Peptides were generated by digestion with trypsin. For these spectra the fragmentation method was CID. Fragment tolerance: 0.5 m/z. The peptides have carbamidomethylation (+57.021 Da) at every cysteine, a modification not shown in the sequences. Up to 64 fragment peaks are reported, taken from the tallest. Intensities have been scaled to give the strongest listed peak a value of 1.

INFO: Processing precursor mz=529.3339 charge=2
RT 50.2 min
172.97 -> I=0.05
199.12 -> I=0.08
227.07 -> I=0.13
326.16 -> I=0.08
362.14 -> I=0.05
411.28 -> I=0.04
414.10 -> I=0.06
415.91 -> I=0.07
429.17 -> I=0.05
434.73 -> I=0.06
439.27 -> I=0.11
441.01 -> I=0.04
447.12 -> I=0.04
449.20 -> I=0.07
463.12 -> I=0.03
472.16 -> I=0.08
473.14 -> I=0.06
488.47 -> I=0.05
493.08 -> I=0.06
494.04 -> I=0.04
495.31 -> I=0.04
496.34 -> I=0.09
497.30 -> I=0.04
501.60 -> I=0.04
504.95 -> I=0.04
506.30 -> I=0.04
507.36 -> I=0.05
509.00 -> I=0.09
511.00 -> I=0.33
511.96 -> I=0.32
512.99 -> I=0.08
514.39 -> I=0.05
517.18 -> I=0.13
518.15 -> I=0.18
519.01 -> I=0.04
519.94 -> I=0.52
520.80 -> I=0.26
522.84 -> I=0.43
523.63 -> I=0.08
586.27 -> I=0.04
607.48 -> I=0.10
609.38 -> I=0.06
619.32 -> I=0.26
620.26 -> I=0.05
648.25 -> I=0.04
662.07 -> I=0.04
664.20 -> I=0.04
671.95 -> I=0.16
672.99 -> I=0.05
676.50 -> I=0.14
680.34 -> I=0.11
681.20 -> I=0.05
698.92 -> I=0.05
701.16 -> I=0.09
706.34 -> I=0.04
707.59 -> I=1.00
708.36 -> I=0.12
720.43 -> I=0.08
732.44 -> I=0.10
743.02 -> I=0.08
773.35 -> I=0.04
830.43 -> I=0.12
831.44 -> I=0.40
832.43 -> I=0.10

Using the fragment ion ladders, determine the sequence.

The uncharged mass of the precursor at m/z 529.3339 (2+) is 1056.653 Da.

y series, C-terminal residue first, counted from water plus a proton (19.018):
y? 362.14: +343.12 = a gap (residues unknown)
y? 449.20: +87.06 = S
y? 619.32: +170.12 = a gap that may be A + V, or G + L/I (this step gives no order)
y? 732.44: +113.12 = L/I
y? 831.44: +99.00 = V
What remains between the final y ion and the whole peptide (MH+)? 226.22 = a gap that may be E + P, or L/I + L/I (this step gives no order)

In the b series, reading runs from the N-terminus and begins at a proton (1.007):
b2 227.07: +226.06 = a gap that may be E + P, or L/I + L/I (this step gives no order)
b3 326.16: +99.09 = V
b4 439.27: +113.11 = L/I
b5 496.34: +57.07 = G
b6 609.38: +113.04 = L/I

Putting the steps together: <226.06>VLGLS<343.12>. This is not a full sequence. L stands for leucine or isoleucine, which have the same mass.

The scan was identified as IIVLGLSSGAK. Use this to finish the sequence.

II accounts for the 226.06 gap (calc. 226.168).
SGAK accounts for the 343.12 gap (calc. 343.186).
The whole peptide comes to 1056.654 Da, against 1056.653 measured.

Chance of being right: 0.99
Assignments: 519.94 is prec-18^2 | 831.44 is y9 | 619.32 is y7 | 227.07 is b2 | 439.27 is b4 | 832.43 is y9 13C | 732.44 is y8 | 496.34 is b5 | 326.16 is b3 | 199.12 is a2 | 449.20 is y5 | 609.38 is b6 | 362.14 is y4 | 620.26 is y7 13C | 411.28 is a4 | 497.30 is b5 13C